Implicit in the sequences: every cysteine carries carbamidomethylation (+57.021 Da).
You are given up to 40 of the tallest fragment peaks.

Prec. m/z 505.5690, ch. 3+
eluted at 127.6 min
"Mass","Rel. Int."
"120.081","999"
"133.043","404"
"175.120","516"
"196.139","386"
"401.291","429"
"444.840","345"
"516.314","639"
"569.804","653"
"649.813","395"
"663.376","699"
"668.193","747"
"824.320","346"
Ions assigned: 175.120 y1+ +R; 401.291 y3+ +LL; 516.314 y4+ +D; 663.376 y5+ +F; 569.804 y10++; 649.813 y11++ +C; 668.193 b6+; 120.081 immonium F; 133.043 immonium C(cam)
Plausible peptides:
* TDCPGDALFDLLR and a sodium ion in place of a proton (+21.982 Da), position not fixed by the fragments	highly likely
Protein: N-acetylmuramoyl-L-alanine amidase (PGLYRP2, Q96PD5)
Organism: Homo sapiens

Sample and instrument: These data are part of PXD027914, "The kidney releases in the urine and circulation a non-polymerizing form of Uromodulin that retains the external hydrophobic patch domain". Sample origin: Homo sapiens. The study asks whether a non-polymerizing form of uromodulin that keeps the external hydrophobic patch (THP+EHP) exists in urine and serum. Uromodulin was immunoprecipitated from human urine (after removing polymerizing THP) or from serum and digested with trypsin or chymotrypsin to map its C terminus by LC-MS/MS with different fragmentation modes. Sample details: material: urine; method: Orbitrap Exploris 480, FAIMS 3 compensation voltages, 180 min gradient. The proteins had been digested by trypsin. Fragmentation was carried out by HCD.